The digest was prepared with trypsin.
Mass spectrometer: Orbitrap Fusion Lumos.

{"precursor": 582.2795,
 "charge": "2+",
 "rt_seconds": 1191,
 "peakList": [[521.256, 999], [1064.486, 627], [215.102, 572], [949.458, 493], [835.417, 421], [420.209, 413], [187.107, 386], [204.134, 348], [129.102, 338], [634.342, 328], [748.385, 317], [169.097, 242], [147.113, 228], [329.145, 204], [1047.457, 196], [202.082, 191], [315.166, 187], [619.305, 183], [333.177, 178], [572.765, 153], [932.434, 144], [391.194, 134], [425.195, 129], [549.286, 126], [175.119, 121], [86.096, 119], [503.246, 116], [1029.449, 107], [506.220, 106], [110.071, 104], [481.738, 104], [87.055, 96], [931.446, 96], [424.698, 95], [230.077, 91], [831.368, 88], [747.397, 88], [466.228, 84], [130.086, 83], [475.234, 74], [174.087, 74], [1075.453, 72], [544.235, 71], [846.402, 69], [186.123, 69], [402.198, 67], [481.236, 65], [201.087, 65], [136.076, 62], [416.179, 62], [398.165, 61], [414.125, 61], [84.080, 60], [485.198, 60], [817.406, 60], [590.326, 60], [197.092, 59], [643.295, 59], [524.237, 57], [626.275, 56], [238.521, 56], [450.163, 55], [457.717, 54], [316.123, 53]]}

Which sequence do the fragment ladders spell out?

At charge 2+, a precursor m/z of 582.2795 gives a neutral mass of 1162.544 Da.

In the y series, reading runs from the C-terminus and begins at water plus a proton (19.018):
y1 147.113: +128.095 = K
y2 204.134: +57.021 = G
y3 333.177: +129.043 = E
y4 420.209: +87.032 = S
y5 521.256: +101.047 = T
y6 634.342: +113.086 = L/I
y7 748.385: +114.043 = N
y8 835.417: +87.032 = S
y9 949.458: +114.041 = N
y10 1064.486: +115.028 = D
Difference between MH+ and the last y ion: 99.07 = V

Reading from the N-terminal end, the b series starts at a proton (1.007):
b2 215.102: +214.095 = possibly D + V
b3 329.145: +114.043 = N
b4 416.179: +87.034 = S

Record: peptide VDNSNITSEGK, matched; mass 1162.547 Da, calculated. The ladders do not distinguish L from I.

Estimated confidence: near certain, 99%
Peaks accounted for: [(84.080, "K-NH3 immonium"), (86.096, "L/I immonium"), (87.055, "N immonium"), (129.102, "y1-H2O"), (130.086, "y1-NH3"), (147.113, "y1"), (174.087, "NS-CO internal"), (186.123, "y2-H2O"), (187.107, "a2"), (197.092, "b2-H2O"), (202.082, "NS internal"), (204.134, "y2"), (215.102, "b2"), (230.077, "DN internal"), (315.166, "y3-H2O"), (316.123, "NSN internal"), (329.145, "b3"), (333.177, "y3"), (398.165, "b4-H2O"), (402.198, "y4-H2O"), (416.179, "b4"), (420.209, "y4"), (466.228, "y9-H2O 2+"), (475.234, "y9 2+"), (503.246, "y5-H2O"), (521.256, "y5"), (524.237, "y10-NH3 2+"), (626.275, "b6-NH3"), (634.342, "y6"), (748.385, "y7"), (817.406, "y8-H2O"), (835.417, "y8"), (931.446, "y9-H2O"), (932.434, "y9-NH3"), (949.458, "y9"), (1047.457, "y10-NH3"), (1064.486, "y10")]